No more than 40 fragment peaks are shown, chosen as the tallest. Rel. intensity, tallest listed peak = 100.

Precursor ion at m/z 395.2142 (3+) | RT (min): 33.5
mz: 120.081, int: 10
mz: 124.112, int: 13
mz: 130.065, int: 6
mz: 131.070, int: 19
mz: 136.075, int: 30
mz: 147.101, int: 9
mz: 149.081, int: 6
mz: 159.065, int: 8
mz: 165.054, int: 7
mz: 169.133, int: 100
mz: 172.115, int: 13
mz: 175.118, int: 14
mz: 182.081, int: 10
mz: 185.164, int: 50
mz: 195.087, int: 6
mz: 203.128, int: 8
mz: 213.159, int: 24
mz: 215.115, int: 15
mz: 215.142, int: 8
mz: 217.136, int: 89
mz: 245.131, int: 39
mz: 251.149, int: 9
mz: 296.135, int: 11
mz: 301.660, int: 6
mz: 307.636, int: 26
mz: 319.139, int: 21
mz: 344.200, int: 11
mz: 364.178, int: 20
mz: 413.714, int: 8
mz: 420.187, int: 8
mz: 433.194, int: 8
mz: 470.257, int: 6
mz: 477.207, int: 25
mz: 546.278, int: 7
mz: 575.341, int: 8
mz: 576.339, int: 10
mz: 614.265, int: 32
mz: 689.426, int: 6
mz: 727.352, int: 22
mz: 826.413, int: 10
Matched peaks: 136.075 Y immonium, 182.081 y(1), 185.164 int. LV-28, 195.087 int. HG, 213.159 int. LV, 217.136 a(2), 245.131 b(2), 251.149 int. LH, 296.135 int. HGT, 307.636 y(5)^2, 319.139 y(2), 344.200 int. MLV, 364.178 y(6)^2, 413.714 y(7)^2, 420.187 y(3), 433.194 int. HGTH, 470.257 y(8)^2, 477.207 y(4), 614.265 y(5), 727.352 y(6), 826.413 y(7)
Interpretation: LMLVLHGTHY
Confidence: 99%
Formula: C55H86N14O13S; Theoretical neutral mass: 1182.6219 Da; Error: -1.0 ppm; Cleavages seen: 8 of 9; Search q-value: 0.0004; Order not fixed by the main ion series: L1-M2

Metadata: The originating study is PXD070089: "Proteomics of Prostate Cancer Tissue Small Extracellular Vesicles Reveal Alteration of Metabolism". The sample material stems from Mus musculus. Sample details: material: prostate tissue small extracellular vesicles; extract: ultracentrifugation with iodixanol density cushion. The proteins underwent trypsin digestion. Recorded with HCD fragmentation (instrument: Q Exactive HF).